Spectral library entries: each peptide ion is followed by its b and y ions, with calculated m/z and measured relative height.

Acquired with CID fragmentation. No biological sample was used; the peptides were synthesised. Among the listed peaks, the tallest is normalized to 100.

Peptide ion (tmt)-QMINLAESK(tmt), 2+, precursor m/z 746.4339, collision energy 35
MZ = 358.229, ab = 61, id = b1
MZ = 376.276, ab = 24, id = y1
MZ = 463.308, ab = 71, id = y2
MZ = 489.269, ab = 63, id = b2
MZ = 592.350, ab = 53, id = y3
MZ = 602.353, ab = 58, id = b3
MZ = 663.387, ab = 68, id = y4
MZ = 716.396, ab = 53, id = b4
MZ = 776.472, ab = 34, id = y5
MZ = 829.480, ab = 50, id = b5
MZ = 890.514, ab = 100, id = y6
MZ = 900.517, ab = 53, id = b6
MZ = 1003.599, ab = 63, id = y7
MZ = 1029.560, ab = 63, id = b7
MZ = 1116.592, ab = 18, id = b8
MZ = 1134.639, ab = 89, id = y8

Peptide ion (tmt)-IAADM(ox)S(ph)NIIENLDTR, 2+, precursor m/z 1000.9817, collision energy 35
MZ = 343.254, ab = 15, id = b1
MZ = 391.194, ab = 1, id = y3
MZ = 414.291, ab = 10, id = b2
MZ = 430.727, ab = 6, id = y7^2
MZ = 485.328, ab = 13, id = b3
MZ = 487.269, ab = 29, id = y8^2
MZ = 504.278, ab = 100, id = y4
MZ = 544.291, ab = 10, id = y9^2
MZ = 600.355, ab = 48, id = b4
MZ = 618.321, ab = 19, id = y5
MZ = 627.790, ab = 7, id = y10^2
MZ = 701.308, ab = 16, id = y11^2
MZ = 747.363, ab = 27, id = y6
MZ = 794.340, ab = 19, id = y13^2
MZ = 860.447, ab = 34, id = y7
MZ = 914.389, ab = 38, id = b6
MZ = 973.531, ab = 77, id = y8
MZ = 1028.432, ab = 10, id = b7
MZ = 1087.574, ab = 26, id = y9
MZ = 1141.516, ab = 20, id = b8
MZ = 1254.573, ab = 16, id = y10
MZ = 1383.643, ab = 26, id = b10
MZ = 1401.608, ab = 18, id = y11
MZ = 1497.686, ab = 34, id = b11
MZ = 1516.635, ab = 6, id = y12
MZ = 1587.672, ab = 3, id = y13
MZ = 1610.770, ab = 3, id = b12
MZ = 1658.709, ab = 8, id = y14
MZ = 1725.797, ab = 11, id = b13
MZ = 1826.844, ab = 8, id = b14

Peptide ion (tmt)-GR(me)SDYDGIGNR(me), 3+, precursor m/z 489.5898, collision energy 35
MZ = 180.603, ab = 1, id = y3^2
MZ = 189.135, ab = 5, id = y1
MZ = 229.158, ab = 2, id = b2^2
MZ = 237.145, ab = 1, id = y4^2
MZ = 272.674, ab = 2, id = b3^2
MZ = 287.192, ab = 2, id = b1
MZ = 303.178, ab = 4, id = y2
MZ = 330.187, ab = 100, id = b4^2
MZ = 360.199, ab = 13, id = y3
MZ = 404.701, ab = 2, id = y7^2
MZ = 411.719, ab = 6, id = b5^2
MZ = 457.308, ab = 12, id = b2
MZ = 462.215, ab = 7, id = y8^2
MZ = 469.232, ab = 85, id = b6^2
MZ = 473.283, ab = 15, id = y4
MZ = 497.743, ab = 5, id = b7^2
MZ = 505.731, ab = 2, id = y9^2
MZ = 530.305, ab = 42, id = y5
MZ = 544.340, ab = 2, id = b3
MZ = 554.285, ab = 4, id = b8^2
MZ = 582.796, ab = 7, id = b9^2
MZ = 590.789, ab = 6, id = y10^2
MZ = 639.817, ab = 12, id = b10^2
MZ = 645.331, ab = 7, id = y6
MZ = 659.367, ab = 2, id = b4
MZ = 808.395, ab = 27, id = y7
MZ = 923.422, ab = 1, id = y8
MZ = 1010.454, ab = 1, id = y9

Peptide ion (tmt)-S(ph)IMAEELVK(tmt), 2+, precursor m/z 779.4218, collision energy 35
MZ = 359.239, ab = 3, id = y4^2
MZ = 376.276, ab = 100, id = y1
MZ = 397.169, ab = 19, id = b1
MZ = 459.279, ab = 1, id = y6^2
MZ = 475.344, ab = 38, id = y2
MZ = 510.253, ab = 2, id = b2
MZ = 588.428, ab = 51, id = y3
MZ = 641.293, ab = 32, id = b3
MZ = 712.330, ab = 32, id = b4
MZ = 717.471, ab = 63, id = y4
MZ = 841.373, ab = 27, id = b5
MZ = 846.513, ab = 47, id = y5
MZ = 917.551, ab = 63, id = y6
MZ = 970.415, ab = 21, id = b6
MZ = 1048.591, ab = 69, id = y7
MZ = 1083.500, ab = 23, id = b7
MZ = 1161.675, ab = 51, id = y8
MZ = 1182.568, ab = 34, id = b8

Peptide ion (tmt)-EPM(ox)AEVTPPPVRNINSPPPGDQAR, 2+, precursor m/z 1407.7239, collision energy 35
MZ = 837.421, ab = 60, id = y8
MZ = 1006.537, ab = 20, id = y19^2
MZ = 1197.602, ab = 40, id = b9
MZ = 1228.621, ab = 100, id = y23^2
MZ = 1978.026, ab = 20, id = b16

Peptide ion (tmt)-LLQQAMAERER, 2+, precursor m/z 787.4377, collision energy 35
MZ = 304.162, ab = 10, id = y2
MZ = 343.254, ab = 27, id = b1
MZ = 456.338, ab = 20, id = b2
MZ = 460.263, ab = 53, id = y3
MZ = 584.397, ab = 27, id = b3
MZ = 589.305, ab = 7, id = y4
MZ = 635.861, ab = 33, id = b9^2
MZ = 660.342, ab = 10, id = y5
MZ = 700.382, ab = 100, id = b10^2
MZ = 712.456, ab = 30, id = b4
MZ = 862.420, ab = 13, id = y7
MZ = 914.533, ab = 13, id = b6
MZ = 985.570, ab = 13, id = b7
MZ = 990.479, ab = 10, id = y8
MZ = 1114.613, ab = 63, id = b8
MZ = 1231.621, ab = 7, id = y10
MZ = 1270.714, ab = 10, id = b9
MZ = 1399.756, ab = 60, id = b10